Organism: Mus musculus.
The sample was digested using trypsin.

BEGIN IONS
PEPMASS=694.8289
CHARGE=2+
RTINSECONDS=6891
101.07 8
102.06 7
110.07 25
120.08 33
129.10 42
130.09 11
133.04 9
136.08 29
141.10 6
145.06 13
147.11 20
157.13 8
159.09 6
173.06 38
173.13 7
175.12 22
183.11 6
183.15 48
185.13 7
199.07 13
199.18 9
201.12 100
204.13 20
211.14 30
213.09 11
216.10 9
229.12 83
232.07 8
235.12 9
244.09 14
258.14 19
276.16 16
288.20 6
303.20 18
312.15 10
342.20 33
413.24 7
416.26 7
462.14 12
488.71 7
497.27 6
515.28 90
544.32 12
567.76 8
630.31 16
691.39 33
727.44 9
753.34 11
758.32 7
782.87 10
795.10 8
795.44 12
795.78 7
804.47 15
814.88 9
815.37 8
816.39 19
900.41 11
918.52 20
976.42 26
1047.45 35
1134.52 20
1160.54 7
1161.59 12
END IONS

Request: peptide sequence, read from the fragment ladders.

Taking the precursor at m/z 694.8289 with its charge of 2+, we get a neutral mass of 1387.643 Da.

y series (read from the C-terminus; start 19.018, water plus a proton):
y1 147.11: +128.09 = K
y2 204.13: +57.02 = G
y3 303.20: +99.07 = V
y5 515.28: +212.08 = a mass that would fit D + P
y6 630.31: +115.03 = D
y7 816.39: +186.08 = W
y8 976.42: +160.03 = C(+57.02)
y9 1047.45: +71.03 = A
y10 1160.54: +113.09 = L/I
Last y -> MH+ (whole peptide): 228.11 = a mass that would fit D + L/I, or E + V, or M + P

b series, N-terminal end first, starting from the mass of a proton (1.007):
b2 229.12: +228.11 = a mass that would fit D + L/I, or E + V, or M + P
b3 342.20: +113.08 = L/I
b4 413.24: +71.04 = A

Reading, N- to C-terminus: <gap 228.11>LAC[Carbamidomethyl]WD<gap 212.08>VGK (unresolved stretches are given as masses). Any L could be I.

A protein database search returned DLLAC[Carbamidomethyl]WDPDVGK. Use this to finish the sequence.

228.11: DL, 228.111 by calculation
212.08: PD, 212.080 by calculation
Whole peptide: calculated 1387.644 Da, measured 1387.643.

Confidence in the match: almost certain
Annotation:
  129.10 y1-H2O
  130.09 y1-NH3
  133.04 immonium C(cam)
  147.11 y1
  157.13 internal LA-CO
  159.09 immonium W
  185.13 internal LA
  201.12 a2
  204.13 y2
  213.09 internal DP
  229.12 b2
  232.07 internal AC[Carbamidomethyl]
  303.20 y3
  312.15 internal PDV
  342.20 b3
  413.24 b4
  462.14 internal C[Carbamidomethyl]WD
  488.71 y8++
  497.27 y5-H2O
  515.28 y5
  630.31 y6
  816.39 y7
  976.42 y8
  1047.45 y9
  1160.54 y10
Further peaks fit a co-eluting peptide: DLDQNLFQQLR (2+, m/z 695.36): y1 175.12, y2 288.20, y3 416.26, y5 691.39, y6 804.47, y7 918.52, y9 1161.59